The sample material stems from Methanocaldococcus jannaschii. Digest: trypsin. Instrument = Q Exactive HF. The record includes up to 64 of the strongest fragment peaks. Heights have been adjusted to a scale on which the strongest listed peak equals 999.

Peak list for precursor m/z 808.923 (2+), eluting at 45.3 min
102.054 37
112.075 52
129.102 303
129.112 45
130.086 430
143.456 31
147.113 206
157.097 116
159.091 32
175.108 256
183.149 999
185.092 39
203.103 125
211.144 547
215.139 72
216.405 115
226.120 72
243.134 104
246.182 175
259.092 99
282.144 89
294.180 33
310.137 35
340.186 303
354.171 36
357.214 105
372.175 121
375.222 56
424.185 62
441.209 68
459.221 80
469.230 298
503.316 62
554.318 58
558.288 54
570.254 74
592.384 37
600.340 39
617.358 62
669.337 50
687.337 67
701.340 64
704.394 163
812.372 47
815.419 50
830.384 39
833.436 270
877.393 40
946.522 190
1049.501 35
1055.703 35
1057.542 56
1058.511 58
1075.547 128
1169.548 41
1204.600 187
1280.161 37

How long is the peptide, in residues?
14 residues.

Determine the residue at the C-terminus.
It is lysine (K).

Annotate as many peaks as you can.
102.054 -> Imm-E | 129.102 -> y1-H2O | 130.086 -> y1-NH3 | 147.113 -> y1 | 175.108 -> a2 | 185.092 -> b2-H2O | 203.103 -> b2 | 246.182 -> y2 | 282.144 -> b3-H2O | 340.186 -> int. PLE | 357.214 -> y3-H2O | 372.175 -> int. LEE | 375.222 -> y3 | 459.221 -> int. ESNK | 469.230 -> int. PLEE | 503.316 -> y4 | 600.340 -> y5-NH3 | 617.358 -> y5 | 704.394 -> y6 | 815.419 -> y7-H2O | 833.436 -> y7 | 946.522 -> y8 | 1057.542 -> y9-H2O | 1075.547 -> y9 | 1204.600 -> y10

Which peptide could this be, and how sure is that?
1. TTPLEEIESNKEVK (0.99)

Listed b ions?
b2.

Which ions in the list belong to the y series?
y1, y2, y3, y4, y5, y6, y7, y8, y9 and y10.

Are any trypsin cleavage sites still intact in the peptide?
1 left uncut: after K11.